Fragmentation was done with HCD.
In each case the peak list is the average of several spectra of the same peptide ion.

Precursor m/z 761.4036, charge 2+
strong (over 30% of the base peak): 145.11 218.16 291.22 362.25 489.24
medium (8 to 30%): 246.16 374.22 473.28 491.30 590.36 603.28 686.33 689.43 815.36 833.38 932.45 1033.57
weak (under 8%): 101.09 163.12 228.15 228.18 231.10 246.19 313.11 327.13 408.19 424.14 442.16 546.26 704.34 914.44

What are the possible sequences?
(+144.10)-TQDGGTEVVEAK(+144.10), probability 0.99

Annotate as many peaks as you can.
tag ion at 145.11, a1 at 218.16, int TE at 231.10, b1 at 246.16, y1 at 291.22, y2 at 362.25, b2 at 374.22, y3-H2O at 473.28, b3 at 489.24, y3 at 491.30, b4 at 546.26, y4 at 590.36, b5 at 603.28, b6-H2O at 686.33, y5 at 689.43, b6 at 704.34, b7-H2O at 815.36, b7 at 833.38, b8-H2O at 914.44, b8 at 932.45, y9 at 1033.57

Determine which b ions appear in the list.
b1, b2, b3, b4, b5, b6, b7 and b8.

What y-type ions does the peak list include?
y1, y2, y3, y4, y5 and y9.